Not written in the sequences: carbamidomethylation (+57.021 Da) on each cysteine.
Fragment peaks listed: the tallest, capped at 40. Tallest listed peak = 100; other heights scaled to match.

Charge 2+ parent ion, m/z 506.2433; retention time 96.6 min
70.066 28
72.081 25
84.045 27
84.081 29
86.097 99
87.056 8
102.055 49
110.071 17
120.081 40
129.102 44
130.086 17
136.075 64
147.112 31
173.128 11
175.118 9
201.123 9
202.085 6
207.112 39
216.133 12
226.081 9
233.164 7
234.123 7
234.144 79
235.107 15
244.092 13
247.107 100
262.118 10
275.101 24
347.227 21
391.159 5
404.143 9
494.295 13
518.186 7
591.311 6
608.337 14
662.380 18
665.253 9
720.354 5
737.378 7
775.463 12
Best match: [-17.0265]-QYENFISK
Confidence in the match: 0.99
Other contenders: none
Modified residues: cyclisation to pyroglutamate on the N-terminus
Molecular formula: C47H66N10O15
Monoisotopic mass: 1010.4709 Da
Precursor error: +1.1 ppm
Share of listed intensity explained: 82%
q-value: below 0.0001
From protein: Periplakin (PPL, A0A671V0I1)
Organism: Sparus aurata
Observed mass: 1010.472 Da
Stretches of unproven order: Q1-Y2
Assigned peaks: 147.112 y1 +K, 234.144 y2 +S, 347.227 y3 +I, 494.295 y4 +F, 608.337 y5 +N, 737.378 y6 +E, 275.101 b2 +[-17.0265]-QY, 404.143 b3 +E, 518.186 b4 +N, 665.253 b5 +F, 129.102 y1-18, 130.086 y1-17, 216.133 y2-18, 591.311 y5-17, 720.354 y6-17, 84.045 a1, 247.107 a2, 173.128 internal-IS-28, 201.123 internal-IS, 226.081 internal-EN-18, 234.123 internal-NF-28, 244.092 internal-EN, 262.118 internal-NF, 391.159 internal-ENF, 84.081 imm(K-17), 86.097 imm(L/I), 87.056 imm(N), 102.055 imm(E), 120.081 imm(F), 136.075 imm(Y)

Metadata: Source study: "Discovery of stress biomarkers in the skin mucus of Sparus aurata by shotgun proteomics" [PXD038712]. In terms of species, the sample is from Sparus aurata. Recorded for this sample: material: skin mucus; treatment: hypoxia. Proteolysis: trypsin. Run on Q Exactive.